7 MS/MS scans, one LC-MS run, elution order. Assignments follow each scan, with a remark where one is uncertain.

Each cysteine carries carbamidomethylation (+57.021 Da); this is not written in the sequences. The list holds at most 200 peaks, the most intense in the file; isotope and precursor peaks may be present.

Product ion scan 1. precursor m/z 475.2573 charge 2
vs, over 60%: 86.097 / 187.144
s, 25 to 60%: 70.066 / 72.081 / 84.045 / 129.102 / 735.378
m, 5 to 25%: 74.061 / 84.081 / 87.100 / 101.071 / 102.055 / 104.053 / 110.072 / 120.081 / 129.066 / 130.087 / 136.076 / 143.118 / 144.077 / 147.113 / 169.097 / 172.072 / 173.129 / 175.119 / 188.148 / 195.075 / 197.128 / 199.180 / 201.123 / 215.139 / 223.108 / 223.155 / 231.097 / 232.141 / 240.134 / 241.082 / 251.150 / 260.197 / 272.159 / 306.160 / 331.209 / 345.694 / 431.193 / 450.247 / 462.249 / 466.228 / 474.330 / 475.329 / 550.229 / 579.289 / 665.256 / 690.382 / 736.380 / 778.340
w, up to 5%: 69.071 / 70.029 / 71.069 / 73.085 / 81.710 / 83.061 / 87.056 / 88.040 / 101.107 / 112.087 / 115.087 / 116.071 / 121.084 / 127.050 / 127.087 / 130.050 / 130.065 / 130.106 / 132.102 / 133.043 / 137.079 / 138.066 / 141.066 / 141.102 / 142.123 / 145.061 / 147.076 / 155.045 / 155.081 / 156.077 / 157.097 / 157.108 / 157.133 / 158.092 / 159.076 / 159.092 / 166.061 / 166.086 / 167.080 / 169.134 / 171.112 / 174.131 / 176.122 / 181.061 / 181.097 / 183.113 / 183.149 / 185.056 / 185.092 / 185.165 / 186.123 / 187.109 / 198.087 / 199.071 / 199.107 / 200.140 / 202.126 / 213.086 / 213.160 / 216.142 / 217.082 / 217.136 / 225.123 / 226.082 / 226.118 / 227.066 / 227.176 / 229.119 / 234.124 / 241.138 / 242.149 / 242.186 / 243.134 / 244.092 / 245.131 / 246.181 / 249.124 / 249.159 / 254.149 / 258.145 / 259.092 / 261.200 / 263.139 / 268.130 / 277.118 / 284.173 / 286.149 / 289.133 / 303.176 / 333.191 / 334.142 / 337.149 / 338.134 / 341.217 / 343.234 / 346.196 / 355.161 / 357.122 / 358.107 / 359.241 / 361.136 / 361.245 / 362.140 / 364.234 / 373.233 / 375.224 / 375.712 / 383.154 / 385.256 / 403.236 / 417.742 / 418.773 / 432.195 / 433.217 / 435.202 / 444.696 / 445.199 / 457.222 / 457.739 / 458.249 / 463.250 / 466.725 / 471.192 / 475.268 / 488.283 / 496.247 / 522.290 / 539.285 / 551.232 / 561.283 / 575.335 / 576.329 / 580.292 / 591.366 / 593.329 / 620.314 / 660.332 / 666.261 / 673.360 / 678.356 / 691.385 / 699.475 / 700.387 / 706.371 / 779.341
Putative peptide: TIGVEFGAR (prob. 85%); or anything else (prob. 15%)
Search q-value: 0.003 | Species: Nematostella vectensis | Peptide ends: one end was not made by the enzyme
Assignments:
72.081	Imm-V
73.085	Imm-V 13C
74.061	a1
84.045	Imm-E-18
86.097	Imm-L/I
87.100	Imm-L/I 13C
102.055	Imm-E
112.087	Imm-R-17
120.081	Imm-F
121.084	Imm-F 13C
157.108	y1-18
158.092	y1-17
175.119	y1
176.122	y1 13C
187.144	a2
188.148	a2 13C
197.128	b2-18
215.139	b2
216.142	b2 13C
254.149	b3-18
272.159	b3
286.149	y3-17
303.176	y3
334.142	internal EFG
433.217	y4-17
450.247	y4
561.283	y5-18
579.289	y5
580.292	y5 13C
678.356	y6
735.378	y7
736.380	y7 13C

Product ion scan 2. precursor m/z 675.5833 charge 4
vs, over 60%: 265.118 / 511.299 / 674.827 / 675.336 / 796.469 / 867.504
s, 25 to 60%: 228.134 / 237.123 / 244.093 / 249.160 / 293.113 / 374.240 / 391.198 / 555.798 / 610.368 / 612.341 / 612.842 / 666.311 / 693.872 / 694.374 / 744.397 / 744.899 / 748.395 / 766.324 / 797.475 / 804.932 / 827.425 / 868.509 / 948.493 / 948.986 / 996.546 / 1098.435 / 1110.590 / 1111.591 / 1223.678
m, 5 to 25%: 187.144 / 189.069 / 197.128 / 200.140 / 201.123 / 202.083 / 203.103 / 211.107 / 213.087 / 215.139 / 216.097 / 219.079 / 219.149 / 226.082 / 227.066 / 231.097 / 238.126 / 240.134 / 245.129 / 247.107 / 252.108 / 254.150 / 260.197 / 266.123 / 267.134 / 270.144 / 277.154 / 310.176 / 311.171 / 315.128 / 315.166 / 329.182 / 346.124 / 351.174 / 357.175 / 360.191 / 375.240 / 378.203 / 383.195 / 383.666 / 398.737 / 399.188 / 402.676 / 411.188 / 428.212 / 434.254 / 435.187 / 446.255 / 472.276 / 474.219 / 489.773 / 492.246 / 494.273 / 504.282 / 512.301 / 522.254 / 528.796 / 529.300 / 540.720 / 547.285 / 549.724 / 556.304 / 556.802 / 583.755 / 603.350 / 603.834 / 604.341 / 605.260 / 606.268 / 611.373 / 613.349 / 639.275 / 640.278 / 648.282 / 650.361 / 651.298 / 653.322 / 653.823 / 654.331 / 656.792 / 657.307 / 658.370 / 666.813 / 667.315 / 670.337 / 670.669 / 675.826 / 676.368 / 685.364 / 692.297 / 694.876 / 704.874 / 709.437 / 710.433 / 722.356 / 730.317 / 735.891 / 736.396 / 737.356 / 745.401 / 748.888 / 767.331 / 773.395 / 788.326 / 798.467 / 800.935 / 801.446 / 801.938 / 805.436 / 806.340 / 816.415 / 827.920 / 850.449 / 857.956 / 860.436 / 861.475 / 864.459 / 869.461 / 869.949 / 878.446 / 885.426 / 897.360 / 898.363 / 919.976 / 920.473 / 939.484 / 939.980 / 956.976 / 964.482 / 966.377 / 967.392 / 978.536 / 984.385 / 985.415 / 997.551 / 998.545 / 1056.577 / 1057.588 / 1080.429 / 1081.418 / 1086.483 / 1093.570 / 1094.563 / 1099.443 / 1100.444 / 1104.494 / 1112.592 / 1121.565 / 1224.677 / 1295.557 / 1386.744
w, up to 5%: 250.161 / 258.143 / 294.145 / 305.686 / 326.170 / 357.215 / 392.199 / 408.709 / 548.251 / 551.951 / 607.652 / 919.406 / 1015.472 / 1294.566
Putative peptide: YEKTEDMSNLTYLNEASVVHNLK at M+1 (prob. 99%)
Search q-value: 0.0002
Assignments:
187.144	internal LT-28
197.128	internal LT-18
200.140	internal NL-28
202.083	internal SN
203.103	internal TE-28
211.107	b3^2
213.087	internal TE-18
215.139	internal LT
216.097	internal NE-28
219.079	internal MS
226.082	internal NE-18
228.134	internal NL
231.097	internal TE
240.134	internal EK-18
244.093	internal NE
249.160	internal YL-28
250.161	internal YL-28 13C
252.108	internal HN
258.143	internal EK
260.197	y2
265.118	a2
266.123	a2 13C
277.154	internal YL
293.113	b2
305.686	y5^2
311.171	internal NLT-18
315.128	internal NEA
315.166	internal SNL
329.182	internal NLT
346.124	internal TED
357.175	internal LNE
357.215	y3-17
360.191	internal LTY-18
374.240	y3
375.240	y3 13C
378.203	internal LTY
383.666	b6^2
391.198	internal YLN
392.199	internal YLN 13C
398.737	y7^2
428.212	internal LNEA
434.254	y8^2
474.219	internal KTED
489.773	y9-18^2
492.246	internal NLTY
494.273	y4-17
511.299	y4
512.301	y4 13C
522.254	b4
540.720	b9-18^2
547.285	y10-17^2
549.724	b9^2
555.798	y10^2
556.304	y10^2 13C
556.802	y10^2 13C2
603.834	y11-17^2
604.341	y11-17^2 13C
606.268	b10^2
610.368	y5
611.373	y5 13C
612.341	y11^2
612.842	y11^2 13C
613.349	y11^2 13C2
648.282	b11-17^2
651.298	b5
656.792	b11^2
675.336	prec^4
685.364	y12-17^2
693.872	y12^2
694.374	y12^2 13C
694.876	y12^2 13C2
709.437	y6
744.397	y13^2
744.899	y13^2 13C
745.401	y13^2 13C2
766.324	b6
767.331	b6 13C
796.469	y7
797.475	y7 13C
800.935	y14^2
857.956	y15^2
867.504	y8
868.509	y8 13C
897.360	b7
898.363	b7 13C
978.536	y9-18
996.546	y9
997.551	y9 13C
998.545	y9 13C2
1080.429	b9-18
1081.418	b9-17
1093.570	y10-17
1094.563	y10-17 13C
1098.435	b9
1099.443	b9 13C
1100.444	b9 13C2
1110.590	y10
1111.591	y10 13C
1112.592	y10 13C2
1223.678	y11
1224.677	y11 13C
1294.566	b11-18
1295.557	b11-17
1386.744	y12

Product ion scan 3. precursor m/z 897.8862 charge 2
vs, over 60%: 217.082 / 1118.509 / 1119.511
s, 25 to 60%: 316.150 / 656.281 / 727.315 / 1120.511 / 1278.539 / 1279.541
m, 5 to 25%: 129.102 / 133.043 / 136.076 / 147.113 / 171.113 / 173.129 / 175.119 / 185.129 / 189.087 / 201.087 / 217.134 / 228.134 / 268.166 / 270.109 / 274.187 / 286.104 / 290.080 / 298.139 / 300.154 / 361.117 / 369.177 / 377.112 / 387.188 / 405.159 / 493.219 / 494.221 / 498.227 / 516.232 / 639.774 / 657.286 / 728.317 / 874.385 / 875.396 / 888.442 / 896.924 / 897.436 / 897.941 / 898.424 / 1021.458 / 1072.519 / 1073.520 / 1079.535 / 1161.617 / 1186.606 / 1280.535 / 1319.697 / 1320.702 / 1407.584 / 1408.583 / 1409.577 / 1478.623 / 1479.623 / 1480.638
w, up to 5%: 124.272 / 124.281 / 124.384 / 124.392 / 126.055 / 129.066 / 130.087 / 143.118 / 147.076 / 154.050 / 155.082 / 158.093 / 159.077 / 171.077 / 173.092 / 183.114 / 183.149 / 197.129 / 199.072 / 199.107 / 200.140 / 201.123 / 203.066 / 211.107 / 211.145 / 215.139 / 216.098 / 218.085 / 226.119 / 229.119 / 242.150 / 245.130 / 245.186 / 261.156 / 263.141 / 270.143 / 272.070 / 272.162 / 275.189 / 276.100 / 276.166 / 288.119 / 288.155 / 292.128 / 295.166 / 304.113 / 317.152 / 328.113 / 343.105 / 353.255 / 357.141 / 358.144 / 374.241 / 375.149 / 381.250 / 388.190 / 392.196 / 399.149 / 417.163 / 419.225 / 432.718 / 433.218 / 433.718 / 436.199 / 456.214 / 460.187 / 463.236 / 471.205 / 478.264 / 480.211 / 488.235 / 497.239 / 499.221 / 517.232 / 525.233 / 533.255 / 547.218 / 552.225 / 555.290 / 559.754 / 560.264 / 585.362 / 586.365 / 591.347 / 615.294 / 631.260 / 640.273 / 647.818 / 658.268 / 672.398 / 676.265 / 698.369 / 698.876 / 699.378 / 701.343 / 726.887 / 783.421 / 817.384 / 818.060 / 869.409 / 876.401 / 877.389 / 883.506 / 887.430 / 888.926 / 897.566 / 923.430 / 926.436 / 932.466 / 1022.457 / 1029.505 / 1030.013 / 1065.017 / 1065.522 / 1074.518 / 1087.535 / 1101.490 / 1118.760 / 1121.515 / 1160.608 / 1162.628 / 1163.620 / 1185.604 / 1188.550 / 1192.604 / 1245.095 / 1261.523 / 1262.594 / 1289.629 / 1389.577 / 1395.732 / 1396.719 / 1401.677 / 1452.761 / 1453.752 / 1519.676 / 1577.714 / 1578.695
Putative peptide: SEVAECPFFAYGCTR at M+1 (prob. 99%)
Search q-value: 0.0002 | Species: Nematostella vectensis
Assignments:
133.043	Imm-C(cam)
136.076	Imm-Y
143.118	internal VA-28
158.093	y1-17
171.113	internal VA
173.092	internal AE-28
175.119	y1
189.087	a2
199.072	b2-18
201.087	internal AE
201.123	internal EV-28
211.107	internal EV-18
217.082	b2
217.134	internal PF-28
218.085	b2 13C
229.119	internal EV
245.130	internal PF
272.070	internal EC-18
276.166	y2
288.155	a3
290.080	internal EC
292.128	internal AYG
298.139	b3-18
300.154	internal EVA
316.150	b3
317.152	b3 13C
343.105	internal AEC-18
361.117	internal AEC
369.177	b4-18
387.188	b4
388.190	b4 13C
392.196	internal PFF
405.159	internal CPF
436.199	y3
460.187	internal VAEC
463.236	internal PFFA
488.235	a5
493.219	y4
494.221	y4 13C
516.232	b5
517.232	b5 13C
552.225	internal CPFF
559.754	y9^2
631.260	y10-17^2
639.774	y10^2
640.273	y10^2 13C
656.281	y5
657.286	y5 13C
676.265	b6
727.315	y6
728.317	y6 13C
874.385	y7
875.396	y7 13C
876.401	y7 13C2
1021.458	y8
1022.457	y8 13C
1101.490	y9-17
1118.509	y9
1119.511	y9 13C
1120.511	y9 13C2
1121.515	y9 13C3
1261.523	y10-17
1278.539	y10
1279.541	y10 13C
1280.535	y10 13C2
1389.577	y11-18
1407.584	y11
1408.583	y11 13C
1409.577	y11 13C2
1478.623	y12
1479.623	y12 13C
1480.638	y12 13C2

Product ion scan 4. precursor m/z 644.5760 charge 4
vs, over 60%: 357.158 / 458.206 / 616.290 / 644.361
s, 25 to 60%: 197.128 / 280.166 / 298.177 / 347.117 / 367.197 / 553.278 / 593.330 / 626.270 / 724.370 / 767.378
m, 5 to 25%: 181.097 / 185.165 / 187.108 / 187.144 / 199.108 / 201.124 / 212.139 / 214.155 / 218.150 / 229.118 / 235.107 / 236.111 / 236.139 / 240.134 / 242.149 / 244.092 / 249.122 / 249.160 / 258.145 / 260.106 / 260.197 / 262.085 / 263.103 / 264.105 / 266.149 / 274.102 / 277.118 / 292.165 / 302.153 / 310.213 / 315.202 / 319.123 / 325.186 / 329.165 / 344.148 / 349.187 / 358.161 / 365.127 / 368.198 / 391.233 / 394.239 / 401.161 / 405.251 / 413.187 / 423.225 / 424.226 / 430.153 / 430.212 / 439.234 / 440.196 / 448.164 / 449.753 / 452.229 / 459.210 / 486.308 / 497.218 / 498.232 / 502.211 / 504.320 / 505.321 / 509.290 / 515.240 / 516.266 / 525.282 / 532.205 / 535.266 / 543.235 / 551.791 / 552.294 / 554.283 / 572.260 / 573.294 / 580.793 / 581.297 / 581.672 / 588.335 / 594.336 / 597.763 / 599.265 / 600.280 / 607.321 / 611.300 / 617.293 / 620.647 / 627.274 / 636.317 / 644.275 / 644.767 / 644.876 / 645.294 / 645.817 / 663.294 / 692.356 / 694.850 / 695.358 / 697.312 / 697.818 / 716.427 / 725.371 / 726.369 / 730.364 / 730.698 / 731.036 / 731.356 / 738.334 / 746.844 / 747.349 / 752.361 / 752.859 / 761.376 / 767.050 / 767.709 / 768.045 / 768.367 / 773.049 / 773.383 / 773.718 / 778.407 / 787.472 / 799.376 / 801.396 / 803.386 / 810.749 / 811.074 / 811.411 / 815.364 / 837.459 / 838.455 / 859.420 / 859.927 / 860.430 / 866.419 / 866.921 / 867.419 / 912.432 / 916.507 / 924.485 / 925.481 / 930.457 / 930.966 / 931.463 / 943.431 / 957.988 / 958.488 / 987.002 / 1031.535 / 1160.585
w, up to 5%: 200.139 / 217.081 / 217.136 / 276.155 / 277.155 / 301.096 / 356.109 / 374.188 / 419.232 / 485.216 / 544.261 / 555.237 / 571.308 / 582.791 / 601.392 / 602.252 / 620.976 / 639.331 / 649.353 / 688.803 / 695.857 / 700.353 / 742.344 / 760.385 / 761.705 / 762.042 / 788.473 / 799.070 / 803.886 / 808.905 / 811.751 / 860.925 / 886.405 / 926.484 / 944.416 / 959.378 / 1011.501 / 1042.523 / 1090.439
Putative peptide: GSLQDTIKDLDVEEDEAKEQLAK at M+1 (prob. 90%)
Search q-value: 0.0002 | Species: Nematostella vectensis
Assignments:
200.139	y2-18
201.124	y2-17
218.150	y2
240.134	b3-18
258.145	b3
394.239	y7^2
449.753	y8-18^2
516.266	y9^2
571.308	y5-17
580.793	y10^2
581.297	y10^2 13C
588.335	y5
620.647	y16^3
620.976	y16^3 13C
636.317	y11-18^2
694.850	y12^2
716.427	y6
730.364	y19^3
730.698	y19^3 13C
731.036	y19^3 13C2
752.361	y13^2
752.859	y13^2 13C
773.049	y20^3
773.383	y20^3 13C
773.718	y20^3 13C2
787.472	y7
788.473	y7 13C
808.905	y14^2
810.749	y21^3
866.419	y15^2
866.921	y15^2 13C
867.419	y15^2 13C2
916.507	y8
930.457	y16^2
930.966	y16^2 13C
931.463	y16^2 13C2
987.002	y17^2
1031.535	y9
1160.585	y10

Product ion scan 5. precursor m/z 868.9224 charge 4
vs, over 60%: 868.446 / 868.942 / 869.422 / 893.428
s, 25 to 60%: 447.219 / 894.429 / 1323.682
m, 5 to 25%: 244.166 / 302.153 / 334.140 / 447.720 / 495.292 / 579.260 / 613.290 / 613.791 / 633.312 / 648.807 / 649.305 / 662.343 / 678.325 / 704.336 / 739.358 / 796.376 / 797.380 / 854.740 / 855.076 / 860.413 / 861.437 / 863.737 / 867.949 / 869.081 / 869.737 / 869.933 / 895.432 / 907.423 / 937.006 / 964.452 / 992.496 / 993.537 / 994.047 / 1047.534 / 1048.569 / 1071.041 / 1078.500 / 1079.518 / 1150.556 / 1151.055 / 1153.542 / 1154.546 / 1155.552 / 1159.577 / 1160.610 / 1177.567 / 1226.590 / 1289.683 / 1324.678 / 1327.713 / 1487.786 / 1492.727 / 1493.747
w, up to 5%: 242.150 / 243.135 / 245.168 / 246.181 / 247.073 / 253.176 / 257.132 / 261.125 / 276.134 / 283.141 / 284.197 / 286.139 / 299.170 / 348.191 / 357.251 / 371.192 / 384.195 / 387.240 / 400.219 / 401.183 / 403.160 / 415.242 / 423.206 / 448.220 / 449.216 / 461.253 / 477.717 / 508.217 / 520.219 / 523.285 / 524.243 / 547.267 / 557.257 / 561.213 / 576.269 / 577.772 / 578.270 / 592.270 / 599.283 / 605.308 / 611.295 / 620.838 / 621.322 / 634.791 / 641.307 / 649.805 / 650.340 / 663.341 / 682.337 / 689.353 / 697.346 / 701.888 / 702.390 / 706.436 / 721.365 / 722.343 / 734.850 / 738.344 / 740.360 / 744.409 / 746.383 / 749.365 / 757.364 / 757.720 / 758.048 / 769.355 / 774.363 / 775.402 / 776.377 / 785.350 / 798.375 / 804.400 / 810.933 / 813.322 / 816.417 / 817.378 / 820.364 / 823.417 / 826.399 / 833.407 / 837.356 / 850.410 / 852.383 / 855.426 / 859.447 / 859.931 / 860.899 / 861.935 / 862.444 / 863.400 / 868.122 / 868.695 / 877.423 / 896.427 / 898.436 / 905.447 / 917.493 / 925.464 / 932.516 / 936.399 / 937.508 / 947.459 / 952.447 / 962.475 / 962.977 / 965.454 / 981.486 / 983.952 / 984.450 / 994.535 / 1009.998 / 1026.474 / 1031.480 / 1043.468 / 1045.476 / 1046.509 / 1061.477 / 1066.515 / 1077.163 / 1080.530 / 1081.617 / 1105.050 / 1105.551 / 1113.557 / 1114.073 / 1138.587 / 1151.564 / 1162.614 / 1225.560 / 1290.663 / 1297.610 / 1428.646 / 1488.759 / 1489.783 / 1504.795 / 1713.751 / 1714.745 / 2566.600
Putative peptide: QLSAIPHVDTITIDPHKSGFCPYPGGAICYR at M+2 (prob. 55%); or anything else (prob. 45%)
Assignments:
242.150	b2
283.141	internal PGGA
299.170	internal GGAI
400.219	b4
447.219	y8^2
447.720	y8^2 13C
448.220	y8^2 13C2
449.216	internal PHVD
495.292	b5-18
508.217	internal AICY
611.295	y4
663.341	internal PHVDTI
682.337	y5
739.358	y6
740.360	y6 13C
796.376	y7
797.380	y7 13C
861.437	b16-17^2
861.935	b16-17^2 13C
862.444	b16-17^2 13C2
893.428	y8
894.429	y8 13C
895.432	y8 13C2
896.427	y8 13C3
983.952	y17^2
984.450	y17^2 13C
1153.542	y10
1154.546	y10 13C
1155.552	y10 13C2
1159.577	b21^2
1504.795	b14

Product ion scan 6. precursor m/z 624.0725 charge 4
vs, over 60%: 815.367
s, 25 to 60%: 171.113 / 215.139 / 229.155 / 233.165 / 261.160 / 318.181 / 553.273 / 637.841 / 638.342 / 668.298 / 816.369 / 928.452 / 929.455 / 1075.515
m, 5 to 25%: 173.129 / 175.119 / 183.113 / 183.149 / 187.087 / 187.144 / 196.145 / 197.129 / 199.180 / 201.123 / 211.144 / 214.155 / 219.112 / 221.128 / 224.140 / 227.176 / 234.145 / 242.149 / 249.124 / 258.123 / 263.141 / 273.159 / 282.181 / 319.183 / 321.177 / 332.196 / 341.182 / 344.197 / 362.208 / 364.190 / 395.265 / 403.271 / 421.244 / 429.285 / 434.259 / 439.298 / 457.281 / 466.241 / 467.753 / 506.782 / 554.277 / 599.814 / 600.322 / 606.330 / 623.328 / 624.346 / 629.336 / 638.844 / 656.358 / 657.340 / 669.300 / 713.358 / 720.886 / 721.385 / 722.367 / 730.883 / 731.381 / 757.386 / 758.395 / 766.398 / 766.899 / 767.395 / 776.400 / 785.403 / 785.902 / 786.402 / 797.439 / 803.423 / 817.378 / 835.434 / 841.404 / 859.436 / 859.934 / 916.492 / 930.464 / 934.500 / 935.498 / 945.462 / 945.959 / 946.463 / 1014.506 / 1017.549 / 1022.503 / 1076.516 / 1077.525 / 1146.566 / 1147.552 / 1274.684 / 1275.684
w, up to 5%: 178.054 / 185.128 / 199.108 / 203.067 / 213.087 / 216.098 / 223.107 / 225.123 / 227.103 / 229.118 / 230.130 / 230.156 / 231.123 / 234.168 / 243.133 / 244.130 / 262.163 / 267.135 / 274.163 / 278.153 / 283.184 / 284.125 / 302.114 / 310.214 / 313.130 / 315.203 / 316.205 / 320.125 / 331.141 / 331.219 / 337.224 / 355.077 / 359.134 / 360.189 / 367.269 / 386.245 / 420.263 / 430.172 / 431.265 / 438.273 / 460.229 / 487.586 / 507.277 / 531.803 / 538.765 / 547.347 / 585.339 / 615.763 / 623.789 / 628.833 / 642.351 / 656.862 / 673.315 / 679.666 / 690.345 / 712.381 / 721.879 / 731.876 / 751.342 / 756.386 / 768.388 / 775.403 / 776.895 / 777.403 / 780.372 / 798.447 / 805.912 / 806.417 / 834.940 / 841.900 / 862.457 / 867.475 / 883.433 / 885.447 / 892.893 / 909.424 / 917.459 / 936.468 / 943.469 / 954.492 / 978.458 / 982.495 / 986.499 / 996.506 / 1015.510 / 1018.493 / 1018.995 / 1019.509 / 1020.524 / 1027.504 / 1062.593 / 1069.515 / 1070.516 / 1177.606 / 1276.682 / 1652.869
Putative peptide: QILTFGDWAWPDKHSYILSSK at M+1 (prob. 99%)
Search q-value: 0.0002 | Species: Nematostella vectensis
Assignments:
214.155	a2
224.140	b2-18
225.123	b2-17
234.145	y2
242.149	b2
320.125	internal FGD
321.177	y3
337.224	b3-18
341.182	internal PDK
344.197	internal LTF-18
359.134	internal GDW
362.208	internal LTF
430.172	internal GDWA
434.259	y4
438.273	b4-18
467.753	y8^2
487.586	y12^3
531.803	y9^2
547.347	y5
585.339	b5-18
628.833	y11-18^2
629.336	y11-18^2 13C
637.841	y11^2
638.342	y11^2 13C
638.844	y11^2 13C2
679.666	y17^3
722.367	y12-17^2
730.883	y12^2
731.381	y12^2 13C
757.386	b7-18
758.395	b7-18 13C
766.398	y13^2
766.899	y13^2 13C
767.395	y13^2 13C2
775.403	b7
776.400	b7 13C
777.403	b7 13C2
797.439	y7
798.447	y7 13C
859.436	y14^2
859.934	y14^2 13C
916.492	y8-18
934.500	y8
935.498	y8 13C
943.469	b8-18
945.462	y16^2
945.959	y16^2 13C
946.463	y16^2 13C2
1014.506	b9-18
1015.510	b9-18 13C
1062.593	y9
1069.515	y18^2
1274.684	y11
1275.684	y11 13C
1276.682	y11 13C2

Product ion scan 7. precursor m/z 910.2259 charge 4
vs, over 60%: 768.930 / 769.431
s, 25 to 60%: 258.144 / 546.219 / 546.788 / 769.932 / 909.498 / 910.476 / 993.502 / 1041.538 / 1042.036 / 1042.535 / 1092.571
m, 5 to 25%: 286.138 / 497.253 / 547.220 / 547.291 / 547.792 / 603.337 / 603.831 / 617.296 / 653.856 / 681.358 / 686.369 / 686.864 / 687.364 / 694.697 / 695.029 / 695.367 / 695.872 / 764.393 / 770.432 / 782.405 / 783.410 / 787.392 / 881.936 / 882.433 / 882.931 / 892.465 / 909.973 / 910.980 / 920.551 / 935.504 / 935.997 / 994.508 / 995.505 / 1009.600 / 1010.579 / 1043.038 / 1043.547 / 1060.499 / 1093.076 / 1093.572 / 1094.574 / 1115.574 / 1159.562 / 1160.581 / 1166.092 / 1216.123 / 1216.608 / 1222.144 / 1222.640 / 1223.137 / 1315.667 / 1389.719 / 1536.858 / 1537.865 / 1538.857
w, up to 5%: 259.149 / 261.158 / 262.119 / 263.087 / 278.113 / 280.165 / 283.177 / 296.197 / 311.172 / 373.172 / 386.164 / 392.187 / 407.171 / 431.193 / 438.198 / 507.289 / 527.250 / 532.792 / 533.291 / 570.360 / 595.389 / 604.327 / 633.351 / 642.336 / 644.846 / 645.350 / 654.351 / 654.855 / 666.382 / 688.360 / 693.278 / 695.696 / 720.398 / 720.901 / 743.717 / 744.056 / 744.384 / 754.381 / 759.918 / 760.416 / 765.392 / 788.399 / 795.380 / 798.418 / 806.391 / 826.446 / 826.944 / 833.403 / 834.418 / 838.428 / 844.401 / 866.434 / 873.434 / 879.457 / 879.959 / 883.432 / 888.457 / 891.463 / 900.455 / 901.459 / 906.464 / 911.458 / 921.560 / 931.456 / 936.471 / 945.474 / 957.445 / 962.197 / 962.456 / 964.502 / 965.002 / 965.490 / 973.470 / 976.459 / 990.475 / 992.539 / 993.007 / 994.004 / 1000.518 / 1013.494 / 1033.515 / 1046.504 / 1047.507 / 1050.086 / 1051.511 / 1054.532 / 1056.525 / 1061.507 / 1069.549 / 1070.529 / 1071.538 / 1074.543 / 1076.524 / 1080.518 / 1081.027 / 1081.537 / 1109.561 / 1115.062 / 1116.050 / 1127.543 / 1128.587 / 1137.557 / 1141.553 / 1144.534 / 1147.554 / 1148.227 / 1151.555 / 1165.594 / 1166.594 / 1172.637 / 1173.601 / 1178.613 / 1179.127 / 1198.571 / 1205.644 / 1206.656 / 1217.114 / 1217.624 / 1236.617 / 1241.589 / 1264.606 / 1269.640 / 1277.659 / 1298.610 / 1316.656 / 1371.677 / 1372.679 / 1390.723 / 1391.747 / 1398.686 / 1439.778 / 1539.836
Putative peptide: APGGPTSLTPNVLTTFPGFEDPPGLHDKVEYLLR at M+2 (prob. 90%)
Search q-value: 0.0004 | Species: Nematostella vectensis
Assignments:
286.138	internal PTS
311.172	internal PNV
431.193	internal PGFE
546.219	internal PGFED
547.220	internal PGFED 13C
681.358	b8
694.697	y18^3
695.029	y18^3 13C
695.367	y18^3 13C2
695.696	y18^3 13C3
720.398	y12^2
720.901	y12^2 13C
743.717	y19^3
744.056	y19^3 13C
744.384	y19^3 13C2
759.918	y13-18^2
760.416	y13-18^2 13C
764.393	b9-18
765.392	b9-18 13C
768.930	y13^2
769.431	y13^2 13C
769.932	y13^2 13C2
770.432	y13^2 13C3
782.405	b9
783.410	b9 13C
826.446	y14^2
826.944	y14^2 13C
879.457	b10
920.551	y7
921.560	y7 13C
964.502	y16^2
965.002	y16^2 13C
993.007	y17^2
993.502	b11
994.508	b11 13C
995.505	b11 13C2
1041.538	y18^2
1042.036	y18^2 13C
1042.535	y18^2 13C2
1043.038	y18^2 13C3
1074.543	b12-18
1092.571	b12
1093.572	b12 13C
1094.574	b12 13C2
1115.062	y19^2
1165.594	y20^2
1166.092	y20^2 13C
1166.594	y20^2 13C2
1172.637	y9
1205.644	b13
1206.656	b13 13C
1216.123	y21^2
1389.719	b15-18
1390.723	b15-18 13C
1536.858	y13
1537.865	y13 13C
1538.857	y13 13C2

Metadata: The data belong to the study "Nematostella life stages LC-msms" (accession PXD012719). Source species: Nematostella vectensis. enzyme=trypsin. Fragmentation was carried out by HCD, with Q Exactive as the instrument.